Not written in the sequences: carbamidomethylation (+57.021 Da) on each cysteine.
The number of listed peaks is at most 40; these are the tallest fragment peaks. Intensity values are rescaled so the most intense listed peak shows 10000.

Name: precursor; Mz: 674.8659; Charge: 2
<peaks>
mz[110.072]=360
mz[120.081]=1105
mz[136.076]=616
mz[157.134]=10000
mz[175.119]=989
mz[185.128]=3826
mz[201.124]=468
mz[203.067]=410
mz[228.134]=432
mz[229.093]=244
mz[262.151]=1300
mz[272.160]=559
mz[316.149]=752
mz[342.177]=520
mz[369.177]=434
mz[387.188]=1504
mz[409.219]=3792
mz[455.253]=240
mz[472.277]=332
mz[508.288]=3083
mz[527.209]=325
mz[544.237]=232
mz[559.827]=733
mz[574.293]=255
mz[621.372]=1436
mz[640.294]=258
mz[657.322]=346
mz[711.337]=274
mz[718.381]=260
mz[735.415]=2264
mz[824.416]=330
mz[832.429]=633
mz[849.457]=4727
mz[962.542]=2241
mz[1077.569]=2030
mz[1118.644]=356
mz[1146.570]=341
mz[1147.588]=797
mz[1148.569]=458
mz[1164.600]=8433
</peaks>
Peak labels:
175.12 y1 +R
262.15 y2 +S
409.22 y3 +F
508.29 y4 +V
621.37 y5 +L
735.42 y6 +N
849.46 y7 +N
962.54 y8 +L
1077.57 y9 +D
1164.60 y10 +S
185.13 b2 +AI
272.16 b3 +S
387.19 b4 +D
832.43 y7-NH3
574.29 y10-NH3++
369.18 b4-H2O
711.34 b7-NH3
824.42 b8-NH3
157.13 a2
201.12 int IS
203.07 int SD
228.13 int LN
229.09 int NN
316.15 int ISD
342.18 int LNN
120.08 imm F
Best candidate: AISDLNNLVFSR (confidence 99%)
Elemental formula: C59H97N17O19
Error: +1.9 ppm
Bonds covered: 10 of 11
Observed mass: 1347.717 Da

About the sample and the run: The sample analysed here came from Homo sapiens. Sample details: method: Q Exactive, LC-MS/MS. Fragmentation: HCD.